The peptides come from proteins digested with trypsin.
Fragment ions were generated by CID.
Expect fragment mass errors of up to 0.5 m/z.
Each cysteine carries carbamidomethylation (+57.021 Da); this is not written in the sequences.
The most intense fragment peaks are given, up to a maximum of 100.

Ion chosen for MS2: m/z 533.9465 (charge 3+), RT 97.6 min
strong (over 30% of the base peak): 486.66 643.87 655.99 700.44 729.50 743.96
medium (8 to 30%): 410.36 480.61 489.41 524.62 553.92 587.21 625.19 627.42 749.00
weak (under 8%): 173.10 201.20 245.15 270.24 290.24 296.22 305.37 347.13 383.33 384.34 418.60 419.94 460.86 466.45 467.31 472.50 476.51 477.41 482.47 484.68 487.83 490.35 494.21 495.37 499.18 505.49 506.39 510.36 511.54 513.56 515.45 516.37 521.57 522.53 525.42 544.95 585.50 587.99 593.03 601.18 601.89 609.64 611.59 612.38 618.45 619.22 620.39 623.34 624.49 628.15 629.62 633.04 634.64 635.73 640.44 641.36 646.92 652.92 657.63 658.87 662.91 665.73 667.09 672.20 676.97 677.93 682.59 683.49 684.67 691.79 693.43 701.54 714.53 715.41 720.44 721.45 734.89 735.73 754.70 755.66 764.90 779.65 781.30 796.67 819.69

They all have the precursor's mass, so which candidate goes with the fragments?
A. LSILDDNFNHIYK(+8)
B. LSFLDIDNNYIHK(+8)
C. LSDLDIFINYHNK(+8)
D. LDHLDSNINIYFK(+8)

The answer is A, LSILDDNFNHIYK(+8).

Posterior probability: 99%
Peak assignments:
y9^2+ 587.21
y10^2+ 643.87
y11^2+ 700.44
y12^2+ 743.96
b2 201.20